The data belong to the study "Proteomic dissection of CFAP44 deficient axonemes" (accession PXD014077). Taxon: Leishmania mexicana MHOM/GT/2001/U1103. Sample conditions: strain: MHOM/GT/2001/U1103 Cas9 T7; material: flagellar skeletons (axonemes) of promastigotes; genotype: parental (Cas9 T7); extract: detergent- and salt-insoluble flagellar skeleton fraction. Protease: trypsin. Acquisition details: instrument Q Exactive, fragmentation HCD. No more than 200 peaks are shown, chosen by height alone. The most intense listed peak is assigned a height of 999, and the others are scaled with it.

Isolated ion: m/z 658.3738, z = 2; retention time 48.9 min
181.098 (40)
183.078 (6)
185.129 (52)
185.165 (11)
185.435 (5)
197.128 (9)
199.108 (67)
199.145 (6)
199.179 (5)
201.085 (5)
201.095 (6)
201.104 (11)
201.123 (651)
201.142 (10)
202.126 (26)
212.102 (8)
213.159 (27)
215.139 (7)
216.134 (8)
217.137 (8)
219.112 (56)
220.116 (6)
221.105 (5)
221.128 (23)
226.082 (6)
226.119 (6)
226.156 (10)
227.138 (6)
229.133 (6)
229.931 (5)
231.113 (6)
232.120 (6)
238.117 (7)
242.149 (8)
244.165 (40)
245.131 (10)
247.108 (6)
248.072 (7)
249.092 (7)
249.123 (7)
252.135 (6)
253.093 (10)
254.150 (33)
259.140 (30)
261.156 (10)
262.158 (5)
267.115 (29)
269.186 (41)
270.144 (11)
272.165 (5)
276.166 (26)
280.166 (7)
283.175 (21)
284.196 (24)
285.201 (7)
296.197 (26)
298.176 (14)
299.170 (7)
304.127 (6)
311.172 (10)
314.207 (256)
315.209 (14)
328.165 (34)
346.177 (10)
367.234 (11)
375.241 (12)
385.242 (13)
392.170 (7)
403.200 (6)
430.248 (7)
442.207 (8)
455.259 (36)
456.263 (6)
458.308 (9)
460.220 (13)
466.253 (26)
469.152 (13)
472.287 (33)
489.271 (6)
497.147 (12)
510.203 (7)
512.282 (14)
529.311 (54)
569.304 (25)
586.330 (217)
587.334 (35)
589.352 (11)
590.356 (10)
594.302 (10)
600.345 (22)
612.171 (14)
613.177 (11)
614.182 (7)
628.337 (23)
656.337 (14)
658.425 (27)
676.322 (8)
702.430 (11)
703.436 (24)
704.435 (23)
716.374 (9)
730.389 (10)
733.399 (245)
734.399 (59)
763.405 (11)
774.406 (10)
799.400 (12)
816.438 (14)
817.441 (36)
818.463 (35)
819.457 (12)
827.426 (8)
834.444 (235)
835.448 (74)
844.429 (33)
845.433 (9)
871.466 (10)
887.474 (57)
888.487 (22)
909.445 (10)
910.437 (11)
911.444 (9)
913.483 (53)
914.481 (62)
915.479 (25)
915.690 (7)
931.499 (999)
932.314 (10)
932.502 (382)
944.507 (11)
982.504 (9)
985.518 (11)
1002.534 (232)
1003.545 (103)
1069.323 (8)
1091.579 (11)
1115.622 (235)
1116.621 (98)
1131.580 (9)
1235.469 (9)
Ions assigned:
- 276.166: y2
- 472.287: y4
- 529.311: y5
- 586.330: y6
- 733.399: y7
- 834.444: y8
- 931.499: y9
- 466.253: y9 2+
- 1002.534: y10
- 1115.622: y11
- 201.123: b2
- 314.207: b3
- 385.242: b4
- 259.140: y2-NH3
- 455.259: y4-NH3
- 512.282: y5-NH3
- 569.304: y6-NH3
- 716.374: y7-NH3
- 816.438: y8-H2O
- 913.483: y9-H2O
- 985.518: y10-NH3
- 296.197: b3-H2O
- 367.234: b4-H2O
- 181.098: int PT-H2O
- 185.129: int LA
- 185.165: int VL-CO
- 197.128: int PV
- 199.108: int PT
- 212.102: int GGP
- 213.159: int VL
- 221.128: int TF-CO
- 231.113: int TF-H2O
- 249.123: int TF
- 252.135: int APT-H2O
- 254.150: int GPV
- 270.144: int APT
- 280.166: int PVT-H2O
- 284.196: int VLA
- 298.176: int PVT
- 311.172: int GGPV
- 328.165: int PTF-H2O
- 346.177: int PTF
- 403.200: int PTFG
- 460.220: int PTFGG
- 202.126: b2 isotope
- 285.201: int VLA isotope
- 315.209: b3 isotope
- 456.263: y4-NH3 isotope
- 587.334: y6 isotope
- 734.399: y7 isotope
- 835.448: y8 isotope
- 932.502: y9 isotope
- 1003.545: y10 isotope
- 1116.621: y11 isotope
Assignment: TVLAPTFGGPVTR [very strong, 99%]
Monoisotopic mass: 1314.7296 Da
Share of listed intensity explained: 80%
Bonds covered: 9 of 12
Protein match: Cilia- and flagella-associated protein 251 (LMXM_25_1600, E9AXP0)